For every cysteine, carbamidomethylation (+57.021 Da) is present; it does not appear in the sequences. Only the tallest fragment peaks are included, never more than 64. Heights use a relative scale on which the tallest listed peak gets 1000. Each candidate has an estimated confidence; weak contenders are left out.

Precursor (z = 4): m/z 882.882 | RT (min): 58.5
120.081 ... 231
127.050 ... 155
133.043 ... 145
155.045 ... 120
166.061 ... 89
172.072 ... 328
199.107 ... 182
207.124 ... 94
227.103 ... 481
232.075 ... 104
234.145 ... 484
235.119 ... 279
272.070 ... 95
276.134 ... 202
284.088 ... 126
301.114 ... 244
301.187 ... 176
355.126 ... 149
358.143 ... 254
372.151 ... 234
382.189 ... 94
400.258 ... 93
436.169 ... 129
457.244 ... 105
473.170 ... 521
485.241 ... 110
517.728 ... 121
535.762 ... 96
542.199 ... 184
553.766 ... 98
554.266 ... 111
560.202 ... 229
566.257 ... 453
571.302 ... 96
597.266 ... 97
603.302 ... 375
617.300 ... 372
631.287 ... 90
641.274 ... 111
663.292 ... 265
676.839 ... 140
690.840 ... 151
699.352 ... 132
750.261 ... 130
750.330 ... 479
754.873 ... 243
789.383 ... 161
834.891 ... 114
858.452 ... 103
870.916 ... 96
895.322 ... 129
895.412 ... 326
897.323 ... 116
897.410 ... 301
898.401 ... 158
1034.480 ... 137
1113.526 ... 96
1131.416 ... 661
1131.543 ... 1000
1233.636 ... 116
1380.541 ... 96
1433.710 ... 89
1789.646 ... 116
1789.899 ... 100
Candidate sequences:
- GNEALVHHM[+15.9949]EVFQCAPEMDSVPHFSGPCDSK (likely)
- GNEALVHHMEVFQCAPEM[+15.9949]DSVPHFSGPCDSK (long shot)
Source protein: Dopamine beta-hydroxylase (DBH, P09172) | Location: 256-286
Labelled peaks for the first candidate:
120.081 ... 231 = immonium F
127.050 ... 155 = ?
133.043 ... 145 = immonium C(cam)
155.045 ... 120 = b2-NH3
166.061 ... 89 = ?
172.072 ... 328 = b2
199.107 ... 182 = ?
207.124 ... 94 = ?
227.103 ... 481 = ?
232.075 ... 104 = ?
234.145 ... 484 = y2
235.119 ... 279 = ?
272.070 ... 95 = ?
276.134 ... 202 = ?
284.088 ... 126 = b3-NH3
301.114 ... 244 = b3
301.187 ... 176 = ?
355.126 ... 149 = b4-NH3
358.143 ... 254 = int PEM
372.151 ... 234 = b4
382.189 ... 94 = int PHF
400.258 ... 93 = ?
436.169 ... 129 = int FQC
457.244 ... 105 = a5
473.170 ... 521 = int PEMD
485.241 ... 110 = b5
517.728 ... 121 = y9^2
535.762 ... 96 = ?
542.199 ... 184 = ?
553.766 ... 98 = ?
554.266 ... 111 = ?
560.202 ... 229 = int PEMDS
566.257 ... 453 = y10^2
571.302 ... 96 = ?
597.266 ... 97 = y16^3
603.302 ... 375 = ?
617.300 ... 372 = b11^2
631.287 ... 90 = ?
641.274 ... 111 = ?
663.292 ... 265 = y6
676.839 ... 140 = ?
690.840 ... 151 = b12^2
699.352 ... 132 = ?
750.261 ... 130 = ?
750.330 ... 479 = ?
754.873 ... 243 = ?
789.383 ... 161 = ?
834.891 ... 114 = ?
858.452 ... 103 = ?
870.916 ... 96 = ?
895.322 ... 129 = ?
895.412 ... 326 = ?
897.323 ... 116 = ?
897.410 ... 301 = ?
898.401 ... 158 = ?
1034.480 ... 137 = ?
1113.526 ... 96 = ?
1131.416 ... 661 = ?
1131.543 ... 1000 = ?
1233.636 ... 116 = ?
1380.541 ... 96 = ?
1433.710 ... 89 = ?
1789.646 ... 116 = ?
1789.899 ... 100 = ?

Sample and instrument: The sample was taken from Homo sapiens. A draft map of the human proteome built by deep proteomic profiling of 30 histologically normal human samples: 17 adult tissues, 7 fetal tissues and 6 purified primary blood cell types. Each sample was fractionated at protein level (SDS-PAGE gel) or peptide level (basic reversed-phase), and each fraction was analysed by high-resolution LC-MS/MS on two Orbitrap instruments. Conditions of this sample: clinical group: histologically normal; time: adult; material: adrenal gland; extract: SDS-PAGE gel protein fractionation; method: gel fractionation, LTQ Orbitrap Elite; fraction: 10. The proteins underwent trypsin digestion. Fragmentation was done with HCD.